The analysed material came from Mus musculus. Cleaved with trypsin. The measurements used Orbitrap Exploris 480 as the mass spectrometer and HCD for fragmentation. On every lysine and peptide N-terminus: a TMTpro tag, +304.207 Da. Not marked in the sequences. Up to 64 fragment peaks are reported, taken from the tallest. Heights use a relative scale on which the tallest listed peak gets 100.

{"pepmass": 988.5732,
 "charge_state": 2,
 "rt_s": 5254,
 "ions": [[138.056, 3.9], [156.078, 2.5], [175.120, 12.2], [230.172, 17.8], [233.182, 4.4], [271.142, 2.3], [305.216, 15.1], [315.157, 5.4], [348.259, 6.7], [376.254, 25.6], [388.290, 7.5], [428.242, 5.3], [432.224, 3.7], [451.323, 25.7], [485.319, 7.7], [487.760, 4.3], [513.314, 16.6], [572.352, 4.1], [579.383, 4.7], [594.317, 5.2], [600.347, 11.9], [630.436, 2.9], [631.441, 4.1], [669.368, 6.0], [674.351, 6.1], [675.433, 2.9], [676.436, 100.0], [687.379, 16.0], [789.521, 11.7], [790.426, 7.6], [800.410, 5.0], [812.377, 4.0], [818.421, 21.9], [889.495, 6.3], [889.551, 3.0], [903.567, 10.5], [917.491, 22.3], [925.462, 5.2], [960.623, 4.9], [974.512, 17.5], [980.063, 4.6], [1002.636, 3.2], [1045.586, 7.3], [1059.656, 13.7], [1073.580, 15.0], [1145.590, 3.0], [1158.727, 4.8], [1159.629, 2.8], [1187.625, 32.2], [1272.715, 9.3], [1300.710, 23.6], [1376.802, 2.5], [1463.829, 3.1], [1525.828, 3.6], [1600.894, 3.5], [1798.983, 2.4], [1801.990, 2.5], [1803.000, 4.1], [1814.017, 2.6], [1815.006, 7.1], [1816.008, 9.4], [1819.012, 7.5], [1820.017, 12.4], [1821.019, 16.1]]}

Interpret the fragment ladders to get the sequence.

Precursor m/z 988.5732, charge 2+, neutral mass 1975.132 Da.

The y ladder begins at 19.018 (water plus a proton) and is read from the C-terminus:
y1 451.323: +432.305 = K(+304.21)
y2 579.383: +128.060 = Q
y3 676.436: +97.053 = P
y4 789.521: +113.085 = L/I
y5 903.567: +114.046 = N
y6 1002.636: +99.069 = V
y7 1059.656: +57.020 = G
y8 1158.727: +99.071 = V
y10 1376.802: +218.075 = a gap consistent with A + M(+15.99), or M + S
y11 1463.829: +87.027 = S
y12 1600.894: +137.065 = H
Going from the last y ion to the whole peptide (MH+): 375.25 = A with the terminal +304.21

b series (read from the N-terminus; start 1.007, a proton):
b1 376.254: +375.247 = A with the terminal +304.21
b2 513.314: +137.060 = H
b3 600.347: +87.033 = S
b4 687.379: +87.032 = S
b5 818.421: +131.042 = M
b6 917.491: +99.070 = V
b7 974.512: +57.021 = G
b8 1073.580: +99.068 = V
b9 1187.625: +114.045 = N
b10 1300.710: +113.085 = L/I
b12 1525.828: +225.118 = a gap consistent with P + Q
Going from the last b ion to the whole peptide (MH+ minus water): 432.30 = K(+304.21)

The spectrum is assigned to AHSSMVGVNLPQK, calculated mass 1975.117 Da. The steps do not tell L from I, so the letters chosen there are not shown by the ladders.

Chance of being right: 0.99
Ion assignments: 271.142 = int GVN | 305.216 = intact tag | 348.259 = a1+ | 376.254 = b1+ | 451.323 = y1+ | 485.319 = a2+ | 487.760 = b7++ | 513.314 = b2+ | 572.352 = a3+ | 579.383 = y2+ | 594.317 = b9++ | 600.347 = b3+ | 669.368 = b4-H2O+ | 676.436 = y3+ | 687.379 = b4+ | 789.521 = y4+ | 790.426 = a5+ | 800.410 = b5-H2O+ | 818.421 = b5+ | 889.495 = a6+ | 903.567 = y5+ | 917.491 = b6+ | 974.512 = b7+ | 980.063 = prec-NH3++ | 1002.636 = y6+ | 1045.586 = a8+ | 1059.656 = y7+ | 1073.580 = b8+ | 1158.727 = y8+ | 1159.629 = a9+ | 1187.625 = b9+ | 1272.715 = a10+ | 1300.710 = b10+ | 1376.802 = y10+ | 1463.829 = y11+ | 1525.828 = b12+ | 1600.894 = y12+